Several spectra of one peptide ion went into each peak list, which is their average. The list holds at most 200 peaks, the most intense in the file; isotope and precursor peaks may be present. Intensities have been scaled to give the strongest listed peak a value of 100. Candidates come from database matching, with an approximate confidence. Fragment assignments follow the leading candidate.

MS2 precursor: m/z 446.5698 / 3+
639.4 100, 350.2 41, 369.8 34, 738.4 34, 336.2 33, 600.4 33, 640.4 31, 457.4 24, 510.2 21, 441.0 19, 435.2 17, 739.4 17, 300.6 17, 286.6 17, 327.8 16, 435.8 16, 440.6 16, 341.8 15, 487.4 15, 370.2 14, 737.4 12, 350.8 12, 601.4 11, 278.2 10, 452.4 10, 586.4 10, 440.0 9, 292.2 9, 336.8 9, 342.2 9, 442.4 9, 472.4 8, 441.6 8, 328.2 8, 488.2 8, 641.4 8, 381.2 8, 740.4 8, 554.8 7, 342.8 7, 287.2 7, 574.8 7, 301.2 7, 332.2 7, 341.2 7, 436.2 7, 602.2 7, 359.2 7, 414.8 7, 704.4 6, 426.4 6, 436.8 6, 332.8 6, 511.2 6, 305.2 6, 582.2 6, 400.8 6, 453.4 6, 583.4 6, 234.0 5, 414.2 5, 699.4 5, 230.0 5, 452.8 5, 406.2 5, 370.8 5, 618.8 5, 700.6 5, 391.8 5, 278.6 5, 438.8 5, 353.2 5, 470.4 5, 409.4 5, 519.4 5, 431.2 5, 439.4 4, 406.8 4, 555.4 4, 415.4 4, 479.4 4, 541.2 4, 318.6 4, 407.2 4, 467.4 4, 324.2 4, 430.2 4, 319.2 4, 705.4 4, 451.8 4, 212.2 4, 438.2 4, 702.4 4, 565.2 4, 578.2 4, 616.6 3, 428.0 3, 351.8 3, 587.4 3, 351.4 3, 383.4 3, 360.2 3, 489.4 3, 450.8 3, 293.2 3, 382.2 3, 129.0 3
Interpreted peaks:
m/z 381.2: y3 +FSK
m/z 510.2: y4 +E
m/z 639.4: y5 +E
m/z 738.4: y6 +V
m/z 369.8: y6²⁺
m/z 359.2: b3 +TKE
m/z 487.4: b4 +Q
m/z 600.4: b5 +I
m/z 300.6: b5²⁺
m/z 699.4: b6 +V
m/z 350.2: b6²⁺
m/z 342.2: b3-NH3
m/z 440.6: parent-H2O³⁺
m/z 511.2: y4 iso1
m/z 601.4: b5 iso1
m/z 640.4: y5 iso1
m/z 739.4: y6 iso1
What it could be:
- TKEQIVEEFSK - 0.99
Molecular formula: C59H96N14O21
Share of listed intensity explained: 39%
Backbone bonds with an ion: 6 of 10
Residues whose order the peaks leave open: T1-E3, F9-K11

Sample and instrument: Sample source (organism): Danio rerio. Fragmentation used: CID. The fragment scans are low resolution (about ±0.5 m/z).